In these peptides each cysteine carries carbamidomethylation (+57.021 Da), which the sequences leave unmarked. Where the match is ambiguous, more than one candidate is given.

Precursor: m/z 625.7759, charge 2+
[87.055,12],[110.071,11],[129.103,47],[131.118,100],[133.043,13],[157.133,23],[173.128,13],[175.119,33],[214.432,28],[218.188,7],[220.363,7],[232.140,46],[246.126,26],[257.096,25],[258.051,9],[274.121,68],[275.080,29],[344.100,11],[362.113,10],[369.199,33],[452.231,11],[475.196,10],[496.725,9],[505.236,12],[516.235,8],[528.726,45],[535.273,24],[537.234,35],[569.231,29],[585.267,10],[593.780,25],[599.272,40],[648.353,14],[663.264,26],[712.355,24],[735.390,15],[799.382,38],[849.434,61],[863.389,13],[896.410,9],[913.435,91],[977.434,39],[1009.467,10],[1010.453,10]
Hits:
#1 ICNSLM[+15.9949]M[+15.9949]HGR (0.99)
Elemental formula: C48H83N17O16S3 | Calculated monoisotopic mass: 1249.5366 Da | Bonds covered: 9 of 9 | Observed mass: 1249.537 Da | Residues whose order the peaks leave open: none
What each peak is:
  87.055 N immonium
  110.071 H immonium
  133.043 C(cam) immonium
  175.119 y(1)
  232.140 y(2)
  246.126 a(2)
  274.121 b(2)
  344.100 internal CNS-H2O
  362.113 internal CNS
  369.199 y(3)
  475.196 b(4)
  516.235 y(4)
  537.234 y(9)-CH4SO++
  569.231 y(9)++
  599.272 y(5)-CH4SO
  663.264 y(5)
  712.355 y(6)-CH4SO
  799.382 y(7)-CH4SO
  863.389 y(7)
  913.435 y(8)-CH4SO
  977.434 y(8)

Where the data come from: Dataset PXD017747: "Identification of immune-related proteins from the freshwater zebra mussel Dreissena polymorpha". Origin (species): Dreissena polymorpha. The proteins had been digested by trypsin. The instrument used was Q Exactive HF.